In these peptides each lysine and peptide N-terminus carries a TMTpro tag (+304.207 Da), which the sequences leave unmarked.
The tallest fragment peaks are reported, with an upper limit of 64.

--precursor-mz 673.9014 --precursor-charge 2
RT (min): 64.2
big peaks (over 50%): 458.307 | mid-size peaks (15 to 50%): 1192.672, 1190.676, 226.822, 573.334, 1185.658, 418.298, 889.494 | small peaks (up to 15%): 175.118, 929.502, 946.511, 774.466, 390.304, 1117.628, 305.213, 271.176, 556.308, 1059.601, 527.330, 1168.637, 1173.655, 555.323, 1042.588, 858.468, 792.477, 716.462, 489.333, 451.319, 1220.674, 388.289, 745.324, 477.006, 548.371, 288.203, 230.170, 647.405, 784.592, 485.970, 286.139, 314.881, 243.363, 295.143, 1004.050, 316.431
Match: IAGEVN[Deamidated]GILR
Reliability: firm
Monoisotopic mass: 1345.7890 Da | Precursor mass error: -0.6 ppm | Matched intensity: 55% | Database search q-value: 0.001 | Protein's organism: Bdellovibrio bacteriovorus | Order taken from the database: G3-V5
Annotated peaks: y1 at 175.12; y2-NH3 at 271.18; int GEV at 286.14; y2 at 288.20; cleaved tag at 305.21; a1 at 390.30; b1 at 418.30; y4 at 458.31; b2 at 489.33; y5-NH3 at 556.31; y5 at 573.33; b5 at 774.47; y8 at 858.47; b6 at 889.49; y9 at 929.50; b7 at 946.51; b8 at 1059.60

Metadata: The protease here was trypsin. MS/MS acquired on Orbitrap Fusion Lumos.